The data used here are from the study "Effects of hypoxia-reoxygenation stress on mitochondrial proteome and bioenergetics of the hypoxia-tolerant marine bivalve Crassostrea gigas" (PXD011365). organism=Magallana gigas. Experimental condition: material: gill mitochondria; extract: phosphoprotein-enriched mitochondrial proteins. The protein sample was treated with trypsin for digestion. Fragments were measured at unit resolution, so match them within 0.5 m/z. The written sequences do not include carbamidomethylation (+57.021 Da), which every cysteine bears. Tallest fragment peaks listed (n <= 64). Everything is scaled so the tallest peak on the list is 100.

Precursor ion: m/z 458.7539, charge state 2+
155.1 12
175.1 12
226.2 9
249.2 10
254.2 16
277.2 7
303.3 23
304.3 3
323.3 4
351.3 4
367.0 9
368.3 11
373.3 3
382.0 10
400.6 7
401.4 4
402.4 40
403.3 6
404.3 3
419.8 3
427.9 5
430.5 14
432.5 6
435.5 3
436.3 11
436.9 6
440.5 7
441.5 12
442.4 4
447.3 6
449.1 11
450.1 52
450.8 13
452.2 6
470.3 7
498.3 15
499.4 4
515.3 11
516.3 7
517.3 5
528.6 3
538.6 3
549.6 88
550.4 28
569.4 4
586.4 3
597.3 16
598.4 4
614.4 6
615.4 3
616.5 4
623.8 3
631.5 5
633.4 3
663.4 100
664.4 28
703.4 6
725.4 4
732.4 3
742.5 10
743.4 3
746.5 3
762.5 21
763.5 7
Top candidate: GPVNFVQR (0.99)
Molecular formula: C41H65N13O11
Calculated monoisotopic mass: 915.4926 Da
Precursor error: +0.7 ppm
Cleavages seen: 7 of 7
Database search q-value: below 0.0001
Neutral mass: 915.493 Da
Marked peaks:
mz,ion
663.4,y(5)
450.1,p-H2O 2+
402.4,y(3)
664.4,y(5) isotope
303.3,y(2)
762.5,y(6)
254.2,b(3)
597.3,b(6)-NH3
498.3,b(5)-NH3
430.5,y(7) 2+
155.1,b(2)
175.1,y(1)
368.3,b(4)
515.3,b(5)
382.0,y(6) 2+
742.5,b(7)
226.2,a(3)
763.5,y(6) isotope
614.4,b(6)
403.3,y(3) isotope
351.3,b(4)-NH3
725.4,b(7)-NH3
598.4,b(6)-NH3 isotope
499.4,b(5)-NH3 isotope
743.4,b(7) isotope
615.4,b(6) isotope